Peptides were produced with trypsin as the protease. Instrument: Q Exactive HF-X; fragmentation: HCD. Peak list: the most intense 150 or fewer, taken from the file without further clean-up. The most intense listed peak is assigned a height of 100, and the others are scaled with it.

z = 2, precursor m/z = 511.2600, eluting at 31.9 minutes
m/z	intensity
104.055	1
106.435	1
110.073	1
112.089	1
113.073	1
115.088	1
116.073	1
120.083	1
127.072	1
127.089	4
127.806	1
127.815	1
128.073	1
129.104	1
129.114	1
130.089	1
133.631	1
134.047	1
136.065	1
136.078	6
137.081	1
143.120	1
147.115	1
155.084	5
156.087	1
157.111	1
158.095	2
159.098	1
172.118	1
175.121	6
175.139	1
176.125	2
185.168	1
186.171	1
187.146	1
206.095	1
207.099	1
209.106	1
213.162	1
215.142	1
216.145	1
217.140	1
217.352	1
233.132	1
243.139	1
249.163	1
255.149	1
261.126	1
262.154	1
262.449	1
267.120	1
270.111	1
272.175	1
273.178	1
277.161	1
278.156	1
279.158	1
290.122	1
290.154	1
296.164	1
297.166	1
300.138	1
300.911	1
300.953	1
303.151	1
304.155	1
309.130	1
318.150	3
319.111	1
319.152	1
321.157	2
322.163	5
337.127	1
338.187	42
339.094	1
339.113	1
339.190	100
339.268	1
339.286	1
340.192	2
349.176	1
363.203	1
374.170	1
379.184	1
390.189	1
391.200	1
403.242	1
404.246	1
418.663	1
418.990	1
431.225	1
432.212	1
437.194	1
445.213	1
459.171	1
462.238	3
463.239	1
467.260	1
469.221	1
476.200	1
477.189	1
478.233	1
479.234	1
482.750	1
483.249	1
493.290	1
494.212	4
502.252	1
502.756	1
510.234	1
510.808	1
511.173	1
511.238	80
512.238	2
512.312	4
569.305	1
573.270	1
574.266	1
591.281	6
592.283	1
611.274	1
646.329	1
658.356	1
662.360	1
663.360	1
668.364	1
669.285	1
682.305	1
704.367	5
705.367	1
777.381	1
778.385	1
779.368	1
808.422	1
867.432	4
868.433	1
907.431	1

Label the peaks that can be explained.
mz,ion
175.121,y1
136.078,imm. Y
591.281,y5
704.367,y6
155.084,b2
127.089,a2
867.432,y7
318.150,b3
462.238,y4
158.095,y1-NH3
176.125,y1 M+1
137.081,imm. Y M+1
705.367,y6 M+1
868.433,y7 M+1
592.283,y5 M+1
290.154,a3
391.200,y3
112.089,imm. R-NH3
573.270,y5-H2O
319.152,b3 M+1
482.750,y8++
463.239,y4 M+1
157.111,y1-H2O
502.756,parent-H2O++ M+1
483.249,y8++ M+1
502.252,parent-H2O++
374.170,y3-NH3
156.087,b2 M+1
300.138,b3-H2O
445.213,y4-NH3
129.114,imm. R

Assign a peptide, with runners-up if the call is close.
GPYLEASER, very high, 99%

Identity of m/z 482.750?
m/z 482.750 is labelled y8++, which refers to the last 8 residues (PYLEASER), charge 2+.

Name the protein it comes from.
Aldose 1-epimerase family protein (CNY62_12145, A0A291KIQ8, Brochothrix thermosphacta), residues 285 to 293 (shared; other genes: 1).